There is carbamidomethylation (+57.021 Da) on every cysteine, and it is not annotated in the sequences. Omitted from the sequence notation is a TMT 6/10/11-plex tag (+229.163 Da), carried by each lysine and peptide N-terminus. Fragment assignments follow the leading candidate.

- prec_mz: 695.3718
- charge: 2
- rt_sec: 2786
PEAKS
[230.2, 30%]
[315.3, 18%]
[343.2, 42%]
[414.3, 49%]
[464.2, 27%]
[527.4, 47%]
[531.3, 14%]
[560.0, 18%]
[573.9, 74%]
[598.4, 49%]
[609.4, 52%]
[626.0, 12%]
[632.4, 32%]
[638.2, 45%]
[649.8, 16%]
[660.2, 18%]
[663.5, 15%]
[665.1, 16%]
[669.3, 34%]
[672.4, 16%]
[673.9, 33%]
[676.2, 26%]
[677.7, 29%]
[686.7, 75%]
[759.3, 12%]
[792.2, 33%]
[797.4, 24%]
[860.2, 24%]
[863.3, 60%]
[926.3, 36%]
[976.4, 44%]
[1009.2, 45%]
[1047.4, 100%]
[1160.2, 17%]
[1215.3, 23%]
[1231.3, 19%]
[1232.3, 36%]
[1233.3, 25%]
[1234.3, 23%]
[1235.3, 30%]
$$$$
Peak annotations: 315.3 is a1, 343.2 is b1, 414.3 is b2, 464.2 is y3, 527.4 is b3, 598.4 is b4, 669.3 is b5, 686.7 is parent-H2O^2, 792.2 is y6, 797.4 is b6, 863.3 is y7, 926.3 is b7, 976.4 is y8, 1047.4 is y9
Possible peptides: {"LALAAQECER": 0.99}
Modifications: only the fixed ones
Calculated mass: 1388.7285 Da
Precursor mass error: +0.4 ppm
Cleavages seen: 7 of 9
Order not fixed by the main ion series: C8-R10

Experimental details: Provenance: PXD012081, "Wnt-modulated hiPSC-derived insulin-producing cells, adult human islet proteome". The sample comes from Homo sapiens. Experimental condition: run type: fraction series; material: hiPSC-derived pancreatic endocrine cells and adult pancreatic islets (mixed in TMT pool); extract: basic pH reversed-phase peptide fraction. Digest: trypsin. Acquired on Orbitrap Fusion with CID. Fragment m/z values are accurate only to about 0.5.